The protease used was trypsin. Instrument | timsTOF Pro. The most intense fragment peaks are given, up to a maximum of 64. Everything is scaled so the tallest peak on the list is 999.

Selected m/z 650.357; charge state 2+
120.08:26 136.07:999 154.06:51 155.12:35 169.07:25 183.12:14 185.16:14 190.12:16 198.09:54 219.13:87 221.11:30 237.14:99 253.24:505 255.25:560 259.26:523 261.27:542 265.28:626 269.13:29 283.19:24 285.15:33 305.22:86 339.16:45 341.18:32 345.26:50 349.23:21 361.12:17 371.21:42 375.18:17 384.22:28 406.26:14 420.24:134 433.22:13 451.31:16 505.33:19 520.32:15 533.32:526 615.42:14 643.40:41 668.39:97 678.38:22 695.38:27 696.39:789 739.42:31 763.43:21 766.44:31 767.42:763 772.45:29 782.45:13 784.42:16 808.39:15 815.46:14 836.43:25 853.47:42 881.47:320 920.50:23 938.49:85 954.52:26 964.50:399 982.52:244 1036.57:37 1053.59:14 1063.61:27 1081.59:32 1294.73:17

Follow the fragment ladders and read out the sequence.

Taking the precursor at m/z 650.357 with its charge of 2+, we get a neutral mass of 1298.699 Da.

b ladder, starting at 1.007 for a proton, read from the N-terminus:
b1 420.24: +419.23 = D with the terminal +304.21
b2 533.32: +113.08 = L/I
b3 696.39: +163.07 = Y
b4 767.42: +71.03 = A
b5 881.47: +114.05 = N
b6 982.52: +101.05 = T
b7 1081.59: +99.07 = V
Last b ion to whole peptide (MH+, less water): 200.11 = a gap that fits L/I + S, or T + V (order open)

What the steps support is [TMTpro]-DLYANTV[gap 200.11]; they leave the rest open. Any L could be I.

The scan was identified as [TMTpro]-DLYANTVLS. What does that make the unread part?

LS accounts for the 200.11 gap (calc. 200.116).
Whole peptide: calculated 1298.704 Da, measured 1298.699.

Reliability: 0.99
Identified fragments: 136.07 immonium Y, 219.13 y2+, 420.24 b1+, 505.33 a2+, 533.32 b2+, 668.39 a3+, 678.38 b3-H2O+, 696.39 b3+, 739.42 a4+, 767.42 b4+, 853.47 a5+, 881.47 b5+, 954.52 a6+, 964.50 b6-H2O+, 982.52 b6+, 1053.59 a7+, 1081.59 b7+